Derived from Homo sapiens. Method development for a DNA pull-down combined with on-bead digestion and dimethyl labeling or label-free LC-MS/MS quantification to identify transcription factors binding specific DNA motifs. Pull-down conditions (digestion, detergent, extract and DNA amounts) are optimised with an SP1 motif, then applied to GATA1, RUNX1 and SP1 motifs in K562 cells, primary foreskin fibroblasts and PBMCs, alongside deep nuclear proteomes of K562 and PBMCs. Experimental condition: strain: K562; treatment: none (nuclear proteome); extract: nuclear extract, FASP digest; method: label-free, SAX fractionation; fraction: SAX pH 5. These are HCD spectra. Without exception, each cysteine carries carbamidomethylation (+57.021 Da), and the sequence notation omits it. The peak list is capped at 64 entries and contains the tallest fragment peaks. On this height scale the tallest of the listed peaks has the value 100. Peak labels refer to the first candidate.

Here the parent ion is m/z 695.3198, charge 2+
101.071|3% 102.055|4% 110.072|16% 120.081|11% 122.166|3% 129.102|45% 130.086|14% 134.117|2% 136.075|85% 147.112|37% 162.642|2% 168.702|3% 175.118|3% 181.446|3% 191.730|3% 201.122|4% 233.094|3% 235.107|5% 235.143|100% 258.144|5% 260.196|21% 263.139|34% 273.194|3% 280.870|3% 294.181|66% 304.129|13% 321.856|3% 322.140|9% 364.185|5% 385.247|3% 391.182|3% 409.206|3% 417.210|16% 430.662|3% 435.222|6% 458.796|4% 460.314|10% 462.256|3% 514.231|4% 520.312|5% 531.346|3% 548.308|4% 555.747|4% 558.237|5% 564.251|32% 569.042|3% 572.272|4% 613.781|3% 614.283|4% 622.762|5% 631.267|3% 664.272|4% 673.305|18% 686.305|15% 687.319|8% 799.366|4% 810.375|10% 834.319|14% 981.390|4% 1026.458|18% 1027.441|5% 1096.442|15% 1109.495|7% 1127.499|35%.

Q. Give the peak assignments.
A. [(147.112, "y1 +K"), (294.181, "y2 +F"), (409.206, "y3 +D"), (572.272, "y4 +Y"), (810.375, "y6 +HT"), (1026.458, "y8 +SE"), (1127.499, "y9 +T"), (564.251, "y9^2+"), (613.781, "y10^2+ +V"), (263.139, "b2 +YV"), (364.185, "b3 +T"), (1096.442, "b9"), (129.102, "y1-H2O"), (130.086, "y1-NH3"), (1109.495, "y9-H2O"), (555.747, "y9-NH3^2+"), (235.143, "a2"), (686.305, "prec-H2O^2+"), (201.122, "internal VT"), (102.055, "immonium E"), (110.072, "immonium H"), (120.081, "immonium F"), (136.075, "immonium Y"), (614.283, "y10^2+ iso1")]

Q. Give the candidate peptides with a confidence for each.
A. YVTSEHTYDFK (confidence 99%)

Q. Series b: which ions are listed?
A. b2, b3 and b9.

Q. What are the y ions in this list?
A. y1, y2, y3, y4, y6, y8, y9 and y10.

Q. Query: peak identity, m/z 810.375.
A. Identity of m/z 810.375: y6 - the last 6 residues (HTYDFK), charge 1+.

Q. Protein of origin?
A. Ribonucleoside-diphosphate reductase large subunit (RRM1, P23921), residues 454 to 464.